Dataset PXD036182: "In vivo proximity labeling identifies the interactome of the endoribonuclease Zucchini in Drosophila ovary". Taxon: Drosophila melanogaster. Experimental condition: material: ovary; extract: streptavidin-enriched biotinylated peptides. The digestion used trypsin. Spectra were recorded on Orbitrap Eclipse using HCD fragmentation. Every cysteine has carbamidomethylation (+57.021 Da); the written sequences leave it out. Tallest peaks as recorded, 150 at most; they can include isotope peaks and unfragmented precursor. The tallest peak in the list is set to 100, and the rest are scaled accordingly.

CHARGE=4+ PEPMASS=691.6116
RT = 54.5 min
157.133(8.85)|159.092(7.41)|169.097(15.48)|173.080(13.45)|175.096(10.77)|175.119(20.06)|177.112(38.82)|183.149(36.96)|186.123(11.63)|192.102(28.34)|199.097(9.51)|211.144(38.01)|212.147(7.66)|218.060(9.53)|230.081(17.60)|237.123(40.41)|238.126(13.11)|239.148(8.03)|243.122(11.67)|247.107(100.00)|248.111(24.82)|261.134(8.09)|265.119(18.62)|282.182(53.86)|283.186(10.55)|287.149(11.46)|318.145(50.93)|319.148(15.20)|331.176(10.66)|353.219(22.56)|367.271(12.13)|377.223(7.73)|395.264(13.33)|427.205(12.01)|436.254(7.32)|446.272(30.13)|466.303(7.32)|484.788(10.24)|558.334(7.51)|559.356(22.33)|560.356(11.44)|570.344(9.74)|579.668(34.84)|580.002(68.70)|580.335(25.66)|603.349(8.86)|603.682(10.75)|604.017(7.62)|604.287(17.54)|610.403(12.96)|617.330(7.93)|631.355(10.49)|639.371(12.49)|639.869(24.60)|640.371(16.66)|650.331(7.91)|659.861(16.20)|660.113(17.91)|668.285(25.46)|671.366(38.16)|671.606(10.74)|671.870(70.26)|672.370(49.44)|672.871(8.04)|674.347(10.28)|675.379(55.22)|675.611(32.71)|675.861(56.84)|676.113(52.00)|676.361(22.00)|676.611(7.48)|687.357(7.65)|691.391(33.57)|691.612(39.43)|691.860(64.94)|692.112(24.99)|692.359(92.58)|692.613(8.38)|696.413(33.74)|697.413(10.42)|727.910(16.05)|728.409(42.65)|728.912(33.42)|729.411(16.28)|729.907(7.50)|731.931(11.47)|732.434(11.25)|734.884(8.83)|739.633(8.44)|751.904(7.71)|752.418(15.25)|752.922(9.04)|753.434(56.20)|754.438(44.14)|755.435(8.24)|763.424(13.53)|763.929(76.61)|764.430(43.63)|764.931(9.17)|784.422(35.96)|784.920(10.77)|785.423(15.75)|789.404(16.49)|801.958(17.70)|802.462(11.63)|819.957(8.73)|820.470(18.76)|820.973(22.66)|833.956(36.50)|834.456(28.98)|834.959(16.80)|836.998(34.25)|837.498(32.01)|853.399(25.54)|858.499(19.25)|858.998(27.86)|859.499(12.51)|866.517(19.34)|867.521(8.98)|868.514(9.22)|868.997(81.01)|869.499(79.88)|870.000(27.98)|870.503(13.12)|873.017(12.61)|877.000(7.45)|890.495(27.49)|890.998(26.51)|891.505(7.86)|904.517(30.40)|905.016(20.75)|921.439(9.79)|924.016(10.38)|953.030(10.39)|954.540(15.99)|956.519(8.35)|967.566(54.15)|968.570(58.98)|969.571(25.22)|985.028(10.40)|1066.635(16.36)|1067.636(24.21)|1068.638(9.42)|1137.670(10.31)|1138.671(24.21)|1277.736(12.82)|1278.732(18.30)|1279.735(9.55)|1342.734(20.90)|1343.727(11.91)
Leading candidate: [-17.0265]-QM[+15.9949]QNIRTSLRGLAVVLMGKNTM[+15.9949]MR, 50%; [-17.0265]-QM[+15.9949]QNIRTSLRGLAVVLMGKNTMM[+15.9949]R, 40%
The peaks do not settle the modification site.
Neutral mass: 2762.417 Da
Labelled peaks (first sequence):
y1: 175.119
y5: 668.285
y7: 853.399
y7^2+: 427.205
b13^2+: 734.884
b14^2+: 784.422
b15^2+: 833.956
b16^2+: 890.495
y5-64: 604.287
y7-64: 789.404
prec-64^4+: 675.611
prec-17^4+: 687.357
prec^4+: 691.612
prec-64^4+ isotope: 675.861
prec-64^4+ 2nd isotope: 676.113
prec-64^4+ 3rd isotope: 676.361
prec^4+ isotope: 691.860
prec^4+ 2nd isotope: 692.112
b14^2+ isotope: 784.920
b14^2+ 2nd isotope: 785.423
b15^2+ isotope: 834.456
b15^2+ 2nd isotope: 834.959
b16^2+ isotope: 890.998
b16^2+ 2nd isotope: 891.505
Likely interfering peptide: YTAPLAIGM[+15.9949]AVTLGHLGTIR (3+), giving b2 265.119, y4 446.272, y5 559.356, b6 617.330, y6 696.413, y7 753.434, y8 866.517, y9 967.566, y10 1066.635, y11 1137.670